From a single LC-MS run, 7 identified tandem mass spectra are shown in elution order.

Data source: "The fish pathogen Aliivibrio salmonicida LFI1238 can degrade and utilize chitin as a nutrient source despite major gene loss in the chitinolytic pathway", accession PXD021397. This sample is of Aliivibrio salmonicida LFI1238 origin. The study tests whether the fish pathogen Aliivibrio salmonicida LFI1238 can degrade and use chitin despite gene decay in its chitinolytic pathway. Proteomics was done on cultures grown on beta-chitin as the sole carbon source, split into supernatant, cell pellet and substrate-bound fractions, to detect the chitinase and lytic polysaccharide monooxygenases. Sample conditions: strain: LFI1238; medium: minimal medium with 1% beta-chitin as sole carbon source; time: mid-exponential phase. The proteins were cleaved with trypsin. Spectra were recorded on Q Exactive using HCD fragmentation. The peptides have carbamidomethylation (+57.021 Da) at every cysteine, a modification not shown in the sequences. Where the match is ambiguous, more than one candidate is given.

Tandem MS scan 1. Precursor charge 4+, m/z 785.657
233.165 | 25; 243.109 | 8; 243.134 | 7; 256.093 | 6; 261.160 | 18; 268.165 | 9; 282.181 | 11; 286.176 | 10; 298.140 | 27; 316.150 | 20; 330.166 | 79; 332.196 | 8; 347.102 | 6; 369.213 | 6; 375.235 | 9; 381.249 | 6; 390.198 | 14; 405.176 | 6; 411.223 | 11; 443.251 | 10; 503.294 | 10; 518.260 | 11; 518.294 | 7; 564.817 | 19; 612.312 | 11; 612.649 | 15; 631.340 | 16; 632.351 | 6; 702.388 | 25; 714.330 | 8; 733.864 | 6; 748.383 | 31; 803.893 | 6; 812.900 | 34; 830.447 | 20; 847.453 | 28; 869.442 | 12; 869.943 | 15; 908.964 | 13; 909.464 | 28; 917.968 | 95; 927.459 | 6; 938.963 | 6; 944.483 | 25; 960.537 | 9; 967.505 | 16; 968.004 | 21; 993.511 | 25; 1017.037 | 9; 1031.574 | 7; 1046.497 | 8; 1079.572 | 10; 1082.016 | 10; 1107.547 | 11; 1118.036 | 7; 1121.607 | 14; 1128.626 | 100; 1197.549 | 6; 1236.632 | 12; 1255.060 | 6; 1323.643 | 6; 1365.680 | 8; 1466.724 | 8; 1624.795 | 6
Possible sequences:
1) IFAADIANQYVVPLGTTEDKYQAQQSIR (99%)
Fragment ions:
233.165 | 25 (a_2); 243.109 | 8 (internal NQ); 243.134 | 7 (n/a); 256.093 | 6 (n/a); 261.160 | 18 (b_2); 268.165 | 9 (internal PLG); 282.181 | 11 (n/a); 286.176 | 10 (n/a); 298.140 | 27 (n/a); 316.150 | 20 (n/a); 330.166 | 79 (n/a); 332.196 | 8 (b_3); 347.102 | 6 (n/a); 369.213 | 6 (internal PLGT); 375.235 | 9 (y_3); 381.249 | 6 (n/a); 390.198 | 14 (n/a); 405.176 | 6 (internal FAAD); 411.223 | 11 (n/a); 443.251 | 10 (n/a); 503.294 | 10 (y_4); 518.260 | 11 (b_5); 518.294 | 7 (n/a); 564.817 | 19 (n/a); 612.312 | 11 (y_16 3+); 612.649 | 15 (y_16 3+ M+1); 631.340 | 16 (b_6); 632.351 | 6 (n/a); 702.388 | 25 (b_7); 714.330 | 8 (n/a); 733.864 | 6 (y_12 2+); 748.383 | 31 (n/a); 803.893 | 6 (y_14-H2O 2+); 812.900 | 34 (y_14 2+); 830.447 | 20 (y_7); 847.453 | 28 (n/a); 869.442 | 12 (y_15 2+); 869.943 | 15 (y_15 2+ M+1); 908.964 | 13 (y_16-H2O 2+); 909.464 | 28 (y_16-H2O 2+ M+1); 917.968 | 95 (y_16 2+); 927.459 | 6 (b_9-NH3); 938.963 | 6 (n/a); 944.483 | 25 (b_9); 960.537 | 9 (n/a); 967.505 | 16 (y_17 2+); 968.004 | 21 (y_17 2+ M+1); 993.511 | 25 (y_8); 1017.037 | 9 (y_18 2+); 1031.574 | 7 (n/a); 1046.497 | 8 (n/a); 1079.572 | 10 (n/a); 1082.016 | 10 (n/a); 1107.547 | 11 (b_10); 1118.036 | 7 (n/a); 1121.607 | 14 (y_9); 1128.626 | 100 (n/a); 1197.549 | 6 (n/a); 1236.632 | 12 (y_10); 1255.060 | 6 (n/a); 1323.643 | 6 (n/a); 1365.680 | 8 (y_11); 1466.724 | 8 (y_12); 1624.795 | 6 (y_14)
Likely also present: SLELPAIVGTNDITK [z=2] - b_3 (330.17), b_4 (443.25), y_7 (748.38), y_8 (847.45), y_9 (960.54), y_10 (1031.57), y_11 (1128.63)

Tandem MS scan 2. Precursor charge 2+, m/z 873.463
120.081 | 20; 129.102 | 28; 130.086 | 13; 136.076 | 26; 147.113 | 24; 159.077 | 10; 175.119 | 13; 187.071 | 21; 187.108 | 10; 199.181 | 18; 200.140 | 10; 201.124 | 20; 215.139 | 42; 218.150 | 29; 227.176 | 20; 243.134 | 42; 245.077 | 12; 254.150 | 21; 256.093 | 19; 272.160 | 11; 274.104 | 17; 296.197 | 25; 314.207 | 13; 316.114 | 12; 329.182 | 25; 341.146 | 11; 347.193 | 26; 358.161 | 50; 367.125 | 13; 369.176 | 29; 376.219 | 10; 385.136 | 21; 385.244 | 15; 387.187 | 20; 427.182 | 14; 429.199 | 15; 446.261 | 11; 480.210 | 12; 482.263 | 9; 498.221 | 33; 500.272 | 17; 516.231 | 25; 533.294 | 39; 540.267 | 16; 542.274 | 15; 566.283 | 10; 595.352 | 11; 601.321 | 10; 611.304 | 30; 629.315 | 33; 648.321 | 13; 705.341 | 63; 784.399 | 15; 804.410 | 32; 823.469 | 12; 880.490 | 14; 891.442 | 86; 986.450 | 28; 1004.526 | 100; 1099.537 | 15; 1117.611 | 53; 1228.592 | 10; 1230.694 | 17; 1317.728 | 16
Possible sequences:
1) IEDASLILSVGDSVEAK (99%)
Fragment ions:
120.081 | 20 (n/a); 129.102 | 28 (y_1-H2O); 130.086 | 13 (y_1-NH3); 136.076 | 26 (n/a); 147.113 | 24 (y_1); 159.077 | 10 (internal AS); 175.119 | 13 (n/a); 187.071 | 21 (internal DA); 187.108 | 10 (internal SV); 199.181 | 18 (internal LI-CO); 200.140 | 10 (y_2-H2O); 201.124 | 20 (y_2-NH3); 215.139 | 42 (a_2); 218.150 | 29 (y_2); 227.176 | 20 (internal LI); 243.134 | 42 (b_2); 245.077 | 12 (internal ED); 254.150 | 21 (internal ASL-H2O); 256.093 | 19 (internal DAS-H2O); 272.160 | 11 (internal ASL); 274.104 | 17 (internal DAS); 296.197 | 25 (internal SLI-H2O); 314.207 | 13 (internal SLI); 316.114 | 12 (internal EDA); 329.182 | 25 (y_3-H2O); 341.146 | 11 (n/a); 347.193 | 26 (y_3); 358.161 | 50 (b_3); 367.125 | 13 (n/a); 369.176 | 29 (n/a); 376.219 | 10 (n/a); 385.136 | 21 (n/a); 385.244 | 15 (internal ASLI); 387.187 | 20 (internal DASL); 427.182 | 14 (n/a); 429.199 | 15 (b_4); 446.261 | 11 (y_4); 480.210 | 12 (n/a); 482.263 | 9 (n/a); 498.221 | 33 (b_5-H2O); 500.272 | 17 (n/a); 516.231 | 25 (b_5); 533.294 | 39 (y_5); 540.267 | 16 (n/a); 542.274 | 15 (n/a); 566.283 | 10 (n/a); 595.352 | 11 (n/a); 601.321 | 10 (a_6); 611.304 | 30 (b_6-H2O); 629.315 | 33 (b_6); 648.321 | 13 (y_6); 705.341 | 63 (y_7); 784.399 | 15 (n/a); 804.410 | 32 (y_8); 823.469 | 12 (n/a); 880.490 | 14 (n/a); 891.442 | 86 (y_9); 986.450 | 28 (n/a); 1004.526 | 100 (y_10); 1099.537 | 15 (n/a); 1117.611 | 53 (y_11); 1228.592 | 10 (n/a); 1230.694 | 17 (y_12); 1317.728 | 16 (y_13)

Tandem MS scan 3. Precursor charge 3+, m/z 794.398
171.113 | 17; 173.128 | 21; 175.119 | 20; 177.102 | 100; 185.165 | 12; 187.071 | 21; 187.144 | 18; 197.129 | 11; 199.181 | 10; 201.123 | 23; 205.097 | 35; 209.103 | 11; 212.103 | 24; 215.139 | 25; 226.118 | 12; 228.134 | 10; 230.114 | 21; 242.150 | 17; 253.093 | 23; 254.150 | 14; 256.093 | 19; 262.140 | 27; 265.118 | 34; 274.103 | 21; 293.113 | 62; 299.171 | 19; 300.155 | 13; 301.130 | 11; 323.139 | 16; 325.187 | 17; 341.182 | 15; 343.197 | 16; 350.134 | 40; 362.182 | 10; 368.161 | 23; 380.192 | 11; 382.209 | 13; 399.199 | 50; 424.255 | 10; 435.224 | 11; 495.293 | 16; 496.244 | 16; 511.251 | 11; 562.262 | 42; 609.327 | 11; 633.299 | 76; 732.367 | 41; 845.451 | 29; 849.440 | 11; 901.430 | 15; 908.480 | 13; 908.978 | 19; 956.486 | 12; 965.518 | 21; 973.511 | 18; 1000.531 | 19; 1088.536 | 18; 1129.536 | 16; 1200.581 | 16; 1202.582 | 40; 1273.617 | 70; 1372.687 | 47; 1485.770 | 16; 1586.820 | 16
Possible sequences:
1) GFYEGIQTLVANDQLVAYHDK (99%)
Fragment ions:
171.113 | 17 (internal GI); 173.128 | 21 (n/a); 175.119 | 20 (n/a); 177.102 | 100 (a_2); 185.165 | 12 (n/a); 187.071 | 21 (internal EG); 187.144 | 18 (internal TL-CO); 197.129 | 11 (internal TL-H2O); 199.181 | 10 (n/a); 201.123 | 23 (n/a); 205.097 | 35 (b_2); 209.103 | 11 (n/a); 212.103 | 24 (internal QT-H2O); 215.139 | 25 (internal TL); 226.118 | 12 (n/a); 228.134 | 10 (n/a); 230.114 | 21 (internal QT); 242.150 | 17 (internal IQ); 253.093 | 23 (internal HD); 254.150 | 14 (n/a); 256.093 | 19 (n/a); 262.140 | 27 (y_2); 265.118 | 34 (internal YE-CO); 274.103 | 21 (n/a); 293.113 | 62 (internal YE); 299.171 | 19 (internal GIQ); 300.155 | 13 (internal EGI); 301.130 | 11 (internal YH); 323.139 | 16 (n/a); 325.187 | 17 (internal IQT-H2O); 341.182 | 15 (n/a); 343.197 | 16 (internal IQT); 350.134 | 40 (internal YEG); 362.182 | 10 (n/a); 368.161 | 23 (b_3); 380.192 | 11 (n/a); 382.209 | 13 (n/a); 399.199 | 50 (y_3); 424.255 | 10 (n/a); 435.224 | 11 (n/a); 495.293 | 16 (n/a); 496.244 | 16 (n/a); 511.251 | 11 (n/a); 562.262 | 42 (y_4); 609.327 | 11 (n/a); 633.299 | 76 (y_5); 732.367 | 41 (y_6); 845.451 | 29 (y_7); 849.440 | 11 (n/a); 901.430 | 15 (n/a); 908.480 | 13 (n/a); 908.978 | 19 (n/a); 956.486 | 12 (y_8-NH3); 965.518 | 21 (n/a); 973.511 | 18 (y_8); 1000.531 | 19 (n/a); 1088.536 | 18 (y_9); 1129.536 | 16 (n/a); 1200.581 | 16 (n/a); 1202.582 | 40 (y_10); 1273.617 | 70 (y_11); 1372.687 | 47 (y_12); 1485.770 | 16 (y_13); 1586.820 | 16 (y_14)

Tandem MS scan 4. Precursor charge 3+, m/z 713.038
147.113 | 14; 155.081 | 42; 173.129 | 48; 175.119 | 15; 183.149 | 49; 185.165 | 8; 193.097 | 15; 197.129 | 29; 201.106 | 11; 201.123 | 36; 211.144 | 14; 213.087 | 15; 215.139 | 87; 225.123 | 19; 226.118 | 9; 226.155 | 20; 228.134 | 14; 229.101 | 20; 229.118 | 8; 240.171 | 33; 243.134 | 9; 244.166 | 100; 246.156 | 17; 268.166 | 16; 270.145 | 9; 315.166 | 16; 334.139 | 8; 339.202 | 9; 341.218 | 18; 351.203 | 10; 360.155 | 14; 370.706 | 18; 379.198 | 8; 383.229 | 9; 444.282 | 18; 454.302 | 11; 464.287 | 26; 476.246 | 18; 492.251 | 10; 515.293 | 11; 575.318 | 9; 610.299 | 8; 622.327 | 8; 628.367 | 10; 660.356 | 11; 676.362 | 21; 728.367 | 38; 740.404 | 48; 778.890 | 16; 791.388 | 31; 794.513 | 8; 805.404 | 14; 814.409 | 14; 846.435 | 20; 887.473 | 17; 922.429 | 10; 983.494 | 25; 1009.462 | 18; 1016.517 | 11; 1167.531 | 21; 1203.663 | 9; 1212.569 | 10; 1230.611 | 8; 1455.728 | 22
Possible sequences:
1) EIGPIATPDFLHWTDSLPK (99%)
Fragment ions:
147.113 | 14 (y_1); 155.081 | 42 (n/a); 173.129 | 48 (n/a); 175.119 | 15 (n/a); 183.149 | 49 (n/a); 185.165 | 8 (n/a); 193.097 | 15 (n/a); 197.129 | 29 (n/a); 201.106 | 11 (n/a); 201.123 | 36 (n/a); 211.144 | 14 (n/a); 213.087 | 15 (n/a); 215.139 | 87 (a_2); 225.123 | 19 (b_2-H2O); 226.118 | 9 (n/a); 226.155 | 20 (y_2-H2O); 228.134 | 14 (n/a); 229.101 | 20 (n/a); 229.118 | 8 (n/a); 240.171 | 33 (n/a); 243.134 | 9 (b_2); 244.166 | 100 (y_2); 246.156 | 17 (n/a); 268.166 | 16 (internal IGP); 270.145 | 9 (internal ATP); 315.166 | 16 (n/a); 334.139 | 8 (n/a); 339.202 | 9 (internal GPIA); 341.218 | 18 (n/a); 351.203 | 10 (n/a); 360.155 | 14 (internal PDF); 370.706 | 18 (n/a); 379.198 | 8 (b_4-H2O); 383.229 | 9 (internal PIAT); 444.282 | 18 (y_4); 454.302 | 11 (n/a); 464.287 | 26 (n/a); 476.246 | 18 (n/a); 492.251 | 10 (y_8 2+); 515.293 | 11 (n/a); 575.318 | 9 (n/a); 610.299 | 8 (internal PDFLH); 622.327 | 8 (y_10 2+); 628.367 | 10 (n/a); 660.356 | 11 (y_6); 676.362 | 21 (n/a); 728.367 | 38 (y_12 2+); 740.404 | 48 (n/a); 778.890 | 16 (y_13 2+); 791.388 | 31 (n/a); 794.513 | 8 (n/a); 805.404 | 14 (y_14-H2O 2+); 814.409 | 14 (y_14 2+); 846.435 | 20 (y_7); 887.473 | 17 (n/a); 922.429 | 10 (n/a); 983.494 | 25 (y_8); 1009.462 | 18 (n/a); 1016.517 | 11 (n/a); 1167.531 | 21 (n/a); 1203.663 | 9 (n/a); 1212.569 | 10 (n/a); 1230.611 | 8 (n/a); 1455.728 | 22 (y_12)

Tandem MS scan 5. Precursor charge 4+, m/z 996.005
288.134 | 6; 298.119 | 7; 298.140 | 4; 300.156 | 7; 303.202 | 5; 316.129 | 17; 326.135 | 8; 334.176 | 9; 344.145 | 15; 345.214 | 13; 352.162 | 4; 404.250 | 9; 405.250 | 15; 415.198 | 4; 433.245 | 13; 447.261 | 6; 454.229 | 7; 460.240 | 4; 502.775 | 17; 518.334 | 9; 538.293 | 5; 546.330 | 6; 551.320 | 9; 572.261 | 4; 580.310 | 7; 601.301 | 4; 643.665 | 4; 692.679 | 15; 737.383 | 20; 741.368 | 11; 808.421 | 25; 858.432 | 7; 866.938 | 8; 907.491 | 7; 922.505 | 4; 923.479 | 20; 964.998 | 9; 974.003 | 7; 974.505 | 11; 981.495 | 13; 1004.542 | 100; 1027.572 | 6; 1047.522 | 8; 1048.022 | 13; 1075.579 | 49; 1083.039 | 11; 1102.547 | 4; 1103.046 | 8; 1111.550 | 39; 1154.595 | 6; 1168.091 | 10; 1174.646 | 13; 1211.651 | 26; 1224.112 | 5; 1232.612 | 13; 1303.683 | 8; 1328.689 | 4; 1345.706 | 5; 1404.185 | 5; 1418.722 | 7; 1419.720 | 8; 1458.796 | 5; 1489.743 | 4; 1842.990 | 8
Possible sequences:
1) EWVKPAINSEELAHQITM(ox)AGLEVDEVAPVAGEFTGVK (99%)
Fragment ions:
288.134 | 6 (a_2); 298.119 | 7 (b_2-H2O); 298.140 | 4 (n/a); 300.156 | 7 (internal GLE); 303.202 | 5 (y_3); 316.129 | 17 (b_2); 326.135 | 8 (internal EVD-H2O); 334.176 | 9 (n/a); 344.145 | 15 (internal EVD); 345.214 | 13 (n/a); 352.162 | 4 (n/a); 404.250 | 9 (y_4); 405.250 | 15 (n/a); 415.198 | 4 (b_3); 433.245 | 13 (n/a); 447.261 | 6 (n/a); 454.229 | 7 (internal PVAGE); 460.240 | 4 (n/a); 502.775 | 17 (y_10 2+); 518.334 | 9 (n/a); 538.293 | 5 (y_11 2+); 546.330 | 6 (n/a); 551.320 | 9 (y_5); 572.261 | 4 (n/a); 580.310 | 7 (n/a); 601.301 | 4 (internal PVAGEF); 643.665 | 4 (n/a); 692.679 | 15 (n/a); 737.383 | 20 (y_7); 741.368 | 11 (b_20 3+); 808.421 | 25 (y_8); 858.432 | 7 (b_15-NH3 2+); 866.938 | 8 (b_15 2+); 907.491 | 7 (y_9); 922.505 | 4 (n/a); 923.479 | 20 (b_16 2+); 964.998 | 9 (b_17-H2O 2+); 974.003 | 7 (b_17 2+); 974.505 | 11 (b_17 2+ M+1); 981.495 | 13 (n/a); 1004.542 | 100 (y_10); 1027.572 | 6 (n/a); 1047.522 | 8 (b_18 2+); 1048.022 | 13 (b_18 2+ M+1); 1075.579 | 49 (y_11); 1083.039 | 11 (b_19 2+); 1102.547 | 4 (b_20-H2O 2+); 1103.046 | 8 (b_20-NH3 2+); 1111.550 | 39 (b_20 2+); 1154.595 | 6 (b_10); 1168.091 | 10 (b_21 2+); 1174.646 | 13 (y_12); 1211.651 | 26 (n/a); 1224.112 | 5 (n/a); 1232.612 | 13 (b_22 2+); 1303.683 | 8 (y_13); 1328.689 | 4 (n/a); 1345.706 | 5 (n/a); 1404.185 | 5 (b_25 2+); 1418.722 | 7 (y_14); 1419.720 | 8 (y_14 M+1); 1458.796 | 5 (n/a); 1489.743 | 4 (n/a); 1842.990 | 8 (n/a)

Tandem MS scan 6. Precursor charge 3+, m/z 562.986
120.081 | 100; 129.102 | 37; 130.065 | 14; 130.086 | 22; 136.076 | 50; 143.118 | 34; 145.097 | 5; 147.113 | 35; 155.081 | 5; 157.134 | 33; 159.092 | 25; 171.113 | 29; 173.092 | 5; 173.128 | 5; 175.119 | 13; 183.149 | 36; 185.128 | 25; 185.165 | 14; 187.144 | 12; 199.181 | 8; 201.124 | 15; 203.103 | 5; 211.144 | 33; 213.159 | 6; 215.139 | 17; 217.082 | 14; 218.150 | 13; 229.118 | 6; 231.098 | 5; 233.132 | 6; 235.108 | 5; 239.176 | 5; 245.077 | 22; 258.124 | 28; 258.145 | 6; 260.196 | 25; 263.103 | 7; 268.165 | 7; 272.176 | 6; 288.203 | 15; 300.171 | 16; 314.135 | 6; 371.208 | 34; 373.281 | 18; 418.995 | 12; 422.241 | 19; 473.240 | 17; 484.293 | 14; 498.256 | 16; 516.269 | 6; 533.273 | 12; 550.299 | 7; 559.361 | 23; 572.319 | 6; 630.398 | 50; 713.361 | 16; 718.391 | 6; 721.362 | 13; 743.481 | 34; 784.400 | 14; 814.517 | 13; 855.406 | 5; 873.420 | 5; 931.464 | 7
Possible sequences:
1) LATETLDEAIAWLIK (90%)
Fragment ions:
120.081 | 100 (n/a); 129.102 | 37 (y_1-H2O); 130.065 | 14 (n/a); 130.086 | 22 (y_1-NH3); 136.076 | 50 (n/a); 143.118 | 34 (n/a); 145.097 | 5 (n/a); 147.113 | 35 (y_1); 155.081 | 5 (n/a); 157.134 | 33 (a_2); 159.092 | 25 (imm W); 171.113 | 29 (n/a); 173.092 | 5 (n/a); 173.128 | 5 (n/a); 175.119 | 13 (n/a); 183.149 | 36 (n/a); 185.128 | 25 (b_2); 185.165 | 14 (n/a); 187.144 | 12 (y_3 2+); 199.181 | 8 (n/a); 201.124 | 15 (n/a); 203.103 | 5 (n/a); 211.144 | 33 (n/a); 213.159 | 6 (n/a); 215.139 | 17 (n/a); 217.082 | 14 (n/a); 218.150 | 13 (n/a); 229.118 | 6 (n/a); 231.098 | 5 (n/a); 233.132 | 6 (n/a); 235.108 | 5 (n/a); 239.176 | 5 (n/a); 245.077 | 22 (n/a); 258.124 | 28 (n/a); 258.145 | 6 (n/a); 260.196 | 25 (y_2); 263.103 | 7 (n/a); 268.165 | 7 (b_3-H2O); 272.176 | 6 (n/a); 288.203 | 15 (n/a); 300.171 | 16 (n/a); 314.135 | 6 (n/a); 371.208 | 34 (internal IAW); 373.281 | 18 (y_3); 418.995 | 12 (n/a); 422.241 | 19 (n/a); 473.240 | 17 (n/a); 484.293 | 14 (internal IAWL); 498.256 | 16 (b_5-H2O); 516.269 | 6 (b_5); 533.273 | 12 (n/a); 550.299 | 7 (n/a); 559.361 | 23 (y_4); 572.319 | 6 (n/a); 630.398 | 50 (y_5); 713.361 | 16 (n/a); 718.391 | 6 (n/a); 721.362 | 13 (n/a); 743.481 | 34 (y_6); 784.400 | 14 (n/a); 814.517 | 13 (y_7); 855.406 | 5 (b_8-H2O); 873.420 | 5 (b_8); 931.464 | 7 (n/a)

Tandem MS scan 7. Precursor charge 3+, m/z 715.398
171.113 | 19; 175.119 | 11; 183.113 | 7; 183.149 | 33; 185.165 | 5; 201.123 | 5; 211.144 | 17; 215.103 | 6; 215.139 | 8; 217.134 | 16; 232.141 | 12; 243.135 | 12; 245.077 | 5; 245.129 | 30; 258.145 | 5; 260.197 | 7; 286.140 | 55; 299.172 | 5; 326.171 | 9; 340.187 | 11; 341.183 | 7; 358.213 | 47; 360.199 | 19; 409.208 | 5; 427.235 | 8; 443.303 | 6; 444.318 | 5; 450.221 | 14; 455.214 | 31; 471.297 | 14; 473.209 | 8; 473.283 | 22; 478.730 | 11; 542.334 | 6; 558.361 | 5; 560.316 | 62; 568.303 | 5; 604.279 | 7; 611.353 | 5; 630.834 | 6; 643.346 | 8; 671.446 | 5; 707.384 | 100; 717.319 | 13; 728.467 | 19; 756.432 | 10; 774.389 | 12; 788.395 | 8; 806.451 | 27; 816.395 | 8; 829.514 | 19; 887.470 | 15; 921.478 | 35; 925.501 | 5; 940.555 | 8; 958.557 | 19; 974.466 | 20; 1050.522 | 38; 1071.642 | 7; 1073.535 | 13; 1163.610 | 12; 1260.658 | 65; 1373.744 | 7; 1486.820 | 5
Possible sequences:
1) M(ox)PLDPFVTGVIETGLNALLK (90%)
Fragment ions:
171.113 | 19 (n/a); 175.119 | 11 (n/a); 183.113 | 7 (n/a); 183.149 | 33 (n/a); 185.165 | 5 (n/a); 201.123 | 5 (n/a); 211.144 | 17 (n/a); 215.103 | 6 (n/a); 215.139 | 8 (n/a); 217.134 | 16 (n/a); 232.141 | 12 (n/a); 243.135 | 12 (n/a); 245.077 | 5 (n/a); 245.129 | 30 (n/a); 258.145 | 5 (n/a); 260.197 | 7 (y_2); 286.140 | 55 (n/a); 299.172 | 5 (n/a); 326.171 | 9 (n/a); 340.187 | 11 (n/a); 341.183 | 7 (n/a); 358.213 | 47 (n/a); 360.199 | 19 (n/a); 409.208 | 5 (b_4-CH4SO); 427.235 | 8 (n/a); 443.303 | 6 (n/a); 444.318 | 5 (y_4); 450.221 | 14 (n/a); 455.214 | 31 (n/a); 471.297 | 14 (n/a); 473.209 | 8 (b_4); 473.283 | 22 (n/a); 478.730 | 11 (n/a); 542.334 | 6 (n/a); 558.361 | 5 (y_5); 560.316 | 62 (n/a); 568.303 | 5 (n/a); 604.279 | 7 (n/a); 611.353 | 5 (n/a); 630.834 | 6 (n/a); 643.346 | 8 (n/a); 671.446 | 5 (y_6); 707.384 | 100 (n/a); 717.319 | 13 (n/a); 728.467 | 19 (y_7); 756.432 | 10 (n/a); 774.389 | 12 (n/a); 788.395 | 8 (n/a); 806.451 | 27 (n/a); 816.395 | 8 (b_7); 829.514 | 19 (y_8); 887.470 | 15 (n/a); 921.478 | 35 (n/a); 925.501 | 5 (n/a); 940.555 | 8 (y_9-H2O); 958.557 | 19 (y_9); 974.466 | 20 (b_9); 1050.522 | 38 (n/a); 1071.642 | 7 (y_10); 1073.535 | 13 (b_10); 1163.610 | 12 (n/a); 1260.658 | 65 (n/a); 1373.744 | 7 (n/a); 1486.820 | 5 (n/a)
Likely also present: AVDMPFLLPIEDVFSIQGR [z=3] - b_2 (171.11), y_1 (175.12), y_2 (232.14), b_3 (286.14), y_3 (360.20), y_4 (473.28), y_5 (560.32), y_6 (707.38), b_7 (774.39), y_7 (806.45), b_8 (887.47), y_8 (921.48), y_9 (1050.52), y_10 (1163.61), y_11 (1260.66), y_12 (1373.74), y_13 (1486.82)